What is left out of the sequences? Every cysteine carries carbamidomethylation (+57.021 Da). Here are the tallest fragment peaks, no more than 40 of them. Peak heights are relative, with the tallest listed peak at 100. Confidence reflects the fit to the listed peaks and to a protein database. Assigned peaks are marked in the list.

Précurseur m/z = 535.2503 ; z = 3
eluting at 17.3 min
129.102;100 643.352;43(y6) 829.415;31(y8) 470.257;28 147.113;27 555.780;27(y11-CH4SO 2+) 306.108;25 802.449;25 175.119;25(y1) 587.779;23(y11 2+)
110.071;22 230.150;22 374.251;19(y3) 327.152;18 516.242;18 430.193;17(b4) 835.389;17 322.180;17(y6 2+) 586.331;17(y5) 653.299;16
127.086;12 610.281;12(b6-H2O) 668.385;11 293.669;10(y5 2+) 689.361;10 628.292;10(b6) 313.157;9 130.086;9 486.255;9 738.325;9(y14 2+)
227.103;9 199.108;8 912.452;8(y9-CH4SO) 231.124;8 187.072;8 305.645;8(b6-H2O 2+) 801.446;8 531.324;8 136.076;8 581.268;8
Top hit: KADDPTM(+15.99)GEGPDKAR
Assignment confidence: 99%
PTMs: oxidation on M7
Theoretical neutral mass: 1602.7308 Da
Error: -1.1 ppm
Matched intensity: 38%
Observed mass: 1602.729 Da
Residues the ladder does not order: A2-D4, P5-T6, G8-E9, P11-D12, K13-A14

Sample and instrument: The origin of the sample is Homo sapiens. The sample: clinical group: histologically normal; time: adult; material: frontal cortex; extract: basic reversed-phase peptide fractionation; method: basic reversed-phase fractionation, LTQ Orbitrap Elite; fraction: 02. The peptide ions were fragmented by HCD.